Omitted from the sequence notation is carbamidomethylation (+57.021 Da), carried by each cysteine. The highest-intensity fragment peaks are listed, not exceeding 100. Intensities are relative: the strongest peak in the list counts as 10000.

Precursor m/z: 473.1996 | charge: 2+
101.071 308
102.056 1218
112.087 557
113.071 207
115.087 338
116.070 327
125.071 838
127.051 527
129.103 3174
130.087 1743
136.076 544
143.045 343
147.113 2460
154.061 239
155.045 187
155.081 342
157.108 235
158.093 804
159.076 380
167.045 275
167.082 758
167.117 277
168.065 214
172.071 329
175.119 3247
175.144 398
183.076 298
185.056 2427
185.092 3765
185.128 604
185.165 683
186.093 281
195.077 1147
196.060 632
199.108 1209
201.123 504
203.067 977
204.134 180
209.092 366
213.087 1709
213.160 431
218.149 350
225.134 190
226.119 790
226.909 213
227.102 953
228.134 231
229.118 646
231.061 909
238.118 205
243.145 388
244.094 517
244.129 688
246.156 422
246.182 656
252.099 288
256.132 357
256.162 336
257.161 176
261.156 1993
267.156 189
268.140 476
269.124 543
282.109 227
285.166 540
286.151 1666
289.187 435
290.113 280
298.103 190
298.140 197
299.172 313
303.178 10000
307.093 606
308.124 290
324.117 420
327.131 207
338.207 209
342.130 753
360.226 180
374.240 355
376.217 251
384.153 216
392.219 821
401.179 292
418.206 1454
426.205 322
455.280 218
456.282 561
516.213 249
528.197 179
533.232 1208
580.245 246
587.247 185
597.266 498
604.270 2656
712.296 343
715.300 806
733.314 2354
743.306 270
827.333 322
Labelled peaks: 303.18 = y2 | 185.09 = a2 | 175.12 = y1 | 604.27 = y5 | 733.31 = y6 | 213.09 = b2 | 286.15 = y2-NH3 | 418.21 = y3 | 102.06 = imm E | 199.11 = internal PE-CO | 533.23 = y4 | 195.08 = b2-H2O | 203.07 = internal DD-CO | 227.10 = internal PE | 231.06 = internal DD | 715.30 = y6-H2O | 158.09 = y1-NH3 | 342.13 = b3 | 112.09 = imm R-NH3 | 285.17 = y2-H2O | 244.09 = internal DQ | 324.12 = b3-H2O | 209.09 = internal PE-H2O | 101.07 = imm Q | 401.18 = y3-NH3 | 157.11 = y1-H2O | 298.14 = internal PEA | 587.25 = y5-NH3 | 528.20 = b5
Proposed peptide: DPEADDQR
Estimated confidence: almost certain, 99%
Modified residues: none
Molecular formula: C36H56N12O18
Theoretical neutral mass: 944.3836 Da
Matched intensity: 53%
Bonds covered: 6 of 7
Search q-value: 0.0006
From protein: Cytochrome b-c1 complex subunit Rieske, mitochondrial (RFeSP, Q9VQ29)
Taxon: Drosophila melanogaster
Order not shown by the fragments: D1-P2

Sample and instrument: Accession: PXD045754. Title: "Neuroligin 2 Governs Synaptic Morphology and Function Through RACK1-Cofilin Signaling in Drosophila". Sample origin: Drosophila melanogaster. Experimental condition: extract: affinity pull-down. The sample was digested using trypsin. Acquisition: HCD on Q Exactive.